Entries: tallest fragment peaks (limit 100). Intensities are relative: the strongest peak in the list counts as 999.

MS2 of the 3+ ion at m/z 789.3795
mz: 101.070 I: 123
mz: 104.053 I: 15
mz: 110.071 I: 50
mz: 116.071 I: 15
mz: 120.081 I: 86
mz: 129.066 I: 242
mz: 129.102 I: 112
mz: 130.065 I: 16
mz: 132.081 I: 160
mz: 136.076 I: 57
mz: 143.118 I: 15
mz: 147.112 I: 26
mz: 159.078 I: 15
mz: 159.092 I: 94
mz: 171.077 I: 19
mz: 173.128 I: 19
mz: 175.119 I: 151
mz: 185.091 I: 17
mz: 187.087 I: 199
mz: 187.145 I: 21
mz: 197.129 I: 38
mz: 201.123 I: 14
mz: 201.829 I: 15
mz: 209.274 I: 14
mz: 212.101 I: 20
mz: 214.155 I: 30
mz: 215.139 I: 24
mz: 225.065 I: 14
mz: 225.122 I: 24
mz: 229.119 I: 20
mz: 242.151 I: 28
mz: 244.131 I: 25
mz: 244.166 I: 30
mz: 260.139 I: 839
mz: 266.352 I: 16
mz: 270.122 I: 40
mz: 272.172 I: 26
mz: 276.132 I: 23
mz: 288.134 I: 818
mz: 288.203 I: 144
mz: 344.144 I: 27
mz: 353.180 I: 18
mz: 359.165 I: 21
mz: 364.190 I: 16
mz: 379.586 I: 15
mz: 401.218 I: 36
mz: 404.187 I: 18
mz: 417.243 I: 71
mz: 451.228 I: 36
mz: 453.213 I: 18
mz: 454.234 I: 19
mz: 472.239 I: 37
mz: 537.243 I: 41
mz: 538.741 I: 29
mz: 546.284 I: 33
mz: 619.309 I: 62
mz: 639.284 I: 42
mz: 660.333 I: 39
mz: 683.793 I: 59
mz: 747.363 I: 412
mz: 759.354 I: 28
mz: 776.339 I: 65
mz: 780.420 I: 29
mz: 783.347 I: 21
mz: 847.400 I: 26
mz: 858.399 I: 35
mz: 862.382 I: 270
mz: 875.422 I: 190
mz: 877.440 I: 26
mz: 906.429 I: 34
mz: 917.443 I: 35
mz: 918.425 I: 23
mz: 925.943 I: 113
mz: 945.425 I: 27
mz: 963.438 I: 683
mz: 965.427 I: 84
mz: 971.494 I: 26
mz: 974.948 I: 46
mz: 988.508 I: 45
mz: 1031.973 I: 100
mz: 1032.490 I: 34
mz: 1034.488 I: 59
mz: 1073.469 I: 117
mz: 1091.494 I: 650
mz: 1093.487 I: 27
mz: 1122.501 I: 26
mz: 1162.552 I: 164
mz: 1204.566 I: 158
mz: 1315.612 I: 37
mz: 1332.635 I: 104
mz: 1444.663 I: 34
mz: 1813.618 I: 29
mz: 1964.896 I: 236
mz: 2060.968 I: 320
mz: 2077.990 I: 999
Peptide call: TWLDDKFQQIQTDSNEEIR
Confidence: almost certain
Modified residues: none
Molecular formula: C102H156N28O37
Theoretical neutral mass: 2365.1186 Da
Matched intensity: 62%
Source protein: RING-type E3 ubiquitin transferase (Kpc1, Q9VFC4)
Residues: 62-80
Taxon: Drosophila melanogaster
Measured neutral mass: 2365.117 Da
Order taken from the database: T1-W2, D5-K6
Identified fragments:
- immonium Q, 101.070
- immonium F, 120.081
- immonium W, 159.092
- y1, 175.119
- int. LD-CO, 201.123
- int. QI-CO, 214.155
- int. LD, 229.119
- int. QI, 242.151
- int. DK, 244.131
- a2, 260.139
- b2-H2O, 270.122
- int. FQ, 276.132
- b2, 288.134
- y2, 288.203
- int. LDD, 344.144
- b3, 401.218
- y3, 417.243
- int. LDDK, 472.239
- y9-H2O(2+), 537.243
- y4, 546.284
- y5, 660.333
- y6, 747.363
- b6, 759.354
- y7, 862.382
- b7, 906.429
- y15-NH3(2+), 917.443
- y15(2+), 925.943
- y8-H2O, 945.425
- y8, 963.438
- y16-NH3(2+), 974.948
- b8, 1034.488
- y9-H2O, 1073.469
- y9, 1091.494
- b9, 1162.552
- y10, 1204.566
- y11-NH3, 1315.612
- y11, 1332.635
- y17-H2O, 2060.968

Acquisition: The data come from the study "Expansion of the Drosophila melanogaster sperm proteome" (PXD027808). Sample from Drosophila melanogaster. Recorded for this sample: strain: w1118; material: sperm from seminal vesicles; time: 7 days old; medium: cornmeal medium. Protease for the digest: trypsin. The mass spectrometer used for acquisition was Q Exactive.